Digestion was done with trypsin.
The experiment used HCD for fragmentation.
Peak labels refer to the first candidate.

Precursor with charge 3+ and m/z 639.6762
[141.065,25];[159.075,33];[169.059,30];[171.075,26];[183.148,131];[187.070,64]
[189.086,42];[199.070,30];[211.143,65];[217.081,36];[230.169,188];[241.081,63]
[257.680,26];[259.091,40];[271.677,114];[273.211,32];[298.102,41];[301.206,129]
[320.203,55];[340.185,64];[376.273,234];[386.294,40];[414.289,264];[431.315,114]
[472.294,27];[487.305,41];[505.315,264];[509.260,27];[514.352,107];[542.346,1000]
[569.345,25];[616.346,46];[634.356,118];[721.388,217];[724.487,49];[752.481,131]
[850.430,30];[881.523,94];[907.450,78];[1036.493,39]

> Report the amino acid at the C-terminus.
The residue is lysine (K).

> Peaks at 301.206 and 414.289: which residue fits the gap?
A residue mass of 113.084, that of leucine or isoleucine (L/I), matches the observed gap of 113.083.

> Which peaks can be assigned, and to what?
y1 +K(tmt) = 376.273, y2 +E = 505.315, y3 +E = 634.356, y4 +S = 721.388, y5 +E = 850.430, y6 +G = 907.450, y7 +E = 1036.493, b1 +(tmt)-A = 301.206, b2 +L = 414.289, b3 +Q = 542.346, b5 +PL = 752.481, b6 +E = 881.523, y2-H2O = 487.305, y3-H2O = 616.346, a1 = 273.211, a2 = 386.294, a3 = 514.352, a5 = 724.487, int EG-CO = 159.075, int EG-H2O = 169.059, int PL-CO = 183.148, int EG = 187.070, int ES-CO = 189.086, int ES-H2O = 199.070, int PL = 211.143, int ES = 217.081, int EE-H2O = 241.081, int EE = 259.091, int PLE = 340.185, tag ion = 230.169

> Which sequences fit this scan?
(tmt)-ALQPLEEGESEEK(tmt) (0.99)

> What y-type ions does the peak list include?
y1, y2, y3, y4, y5, y6 and y7.